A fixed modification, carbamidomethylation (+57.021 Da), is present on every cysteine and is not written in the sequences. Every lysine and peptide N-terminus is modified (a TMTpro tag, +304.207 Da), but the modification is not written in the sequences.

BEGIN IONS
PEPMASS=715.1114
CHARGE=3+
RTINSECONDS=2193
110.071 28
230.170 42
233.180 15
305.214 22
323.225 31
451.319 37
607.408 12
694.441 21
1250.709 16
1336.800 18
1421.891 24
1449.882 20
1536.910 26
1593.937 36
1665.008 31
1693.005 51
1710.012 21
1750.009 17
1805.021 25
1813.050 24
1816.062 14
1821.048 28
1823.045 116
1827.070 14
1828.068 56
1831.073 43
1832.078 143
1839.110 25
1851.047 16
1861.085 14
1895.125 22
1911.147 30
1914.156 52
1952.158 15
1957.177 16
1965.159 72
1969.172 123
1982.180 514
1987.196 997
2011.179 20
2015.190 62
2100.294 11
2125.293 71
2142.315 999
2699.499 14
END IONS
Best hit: KRPMSQISGVK (prob. 90%)
Modifications: only the fixed ones
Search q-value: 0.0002
Neutral mass: 2142.312 Da
Order not fixed by the main ion series: K1-R2, P3-Q6
Fragment assignments: 1693.005: b10; 451.319: y1; 1593.937: b9; 1665.008: a10; 1536.910: b8; 1421.891: a7; 305.214: cleaved tag; 694.441: y4; 1449.882: b7; 1336.800: b6; 1250.709: y9; 607.408: y3

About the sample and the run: Source organism: Rattus norvegicus. Sample conditions: material: hippocampus; time: young adult (8 weeks old at start); tmt mix: ethanol gavage and water gavage rats; fraction: 23. Protease used: trypsin. The data come from Q Exactive HF.